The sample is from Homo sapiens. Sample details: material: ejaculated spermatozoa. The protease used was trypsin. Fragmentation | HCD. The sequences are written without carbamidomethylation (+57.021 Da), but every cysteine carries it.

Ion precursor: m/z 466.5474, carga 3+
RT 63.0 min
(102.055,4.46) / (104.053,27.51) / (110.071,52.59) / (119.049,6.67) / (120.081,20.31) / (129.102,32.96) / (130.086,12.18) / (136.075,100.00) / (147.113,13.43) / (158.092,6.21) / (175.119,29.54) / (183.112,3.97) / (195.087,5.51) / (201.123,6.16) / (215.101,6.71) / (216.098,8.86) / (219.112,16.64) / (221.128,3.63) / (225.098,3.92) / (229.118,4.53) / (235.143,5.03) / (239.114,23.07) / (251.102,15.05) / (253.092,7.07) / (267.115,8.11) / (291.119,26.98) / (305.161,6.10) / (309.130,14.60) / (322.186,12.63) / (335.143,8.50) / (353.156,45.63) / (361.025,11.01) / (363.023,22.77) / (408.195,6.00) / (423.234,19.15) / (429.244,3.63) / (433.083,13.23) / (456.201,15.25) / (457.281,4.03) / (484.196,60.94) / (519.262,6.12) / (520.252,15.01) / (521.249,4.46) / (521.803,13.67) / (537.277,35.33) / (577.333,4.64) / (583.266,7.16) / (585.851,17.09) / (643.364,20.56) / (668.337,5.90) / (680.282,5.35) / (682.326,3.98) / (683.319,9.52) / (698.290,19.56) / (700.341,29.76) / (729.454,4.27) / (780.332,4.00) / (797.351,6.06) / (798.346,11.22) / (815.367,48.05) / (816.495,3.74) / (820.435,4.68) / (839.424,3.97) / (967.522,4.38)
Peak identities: 104.053 [M immonium], 110.071 [H immonium], 120.081 [F immonium], 136.075 [Y immonium], 158.092 [y1-NH3], 175.119 [y1], 215.101 [int VD], 216.098 [int TN], 239.114 [b2], 305.161 [y2-NH3], 322.186 [y2], 335.143 [b3-H2O], 353.156 [b3], 423.234 [y3], 456.201 [a4], 484.196 [b4], 519.262 [y4-H2O], 520.252 [y4-NH3], 537.277 [y4], 583.266 [b5], 680.282 [b6-H2O], 682.326 [y5-H2O], 683.319 [y5-NH3], 698.290 [b6], 700.341 [y5], 797.351 [y6-H2O], 798.346 [y6-NH3], 815.367 [y6]
Plausible peptides:
* HTNMVDYNTFR (99%)
Chemical formula: C60H88N18O19S
Calculated mass: 1396.6194 Da
Precursor error: +0.7 ppm
Bond coverage: 9 of 10
Protein's organism: Homo sapiens
Order taken from the database: H1-T2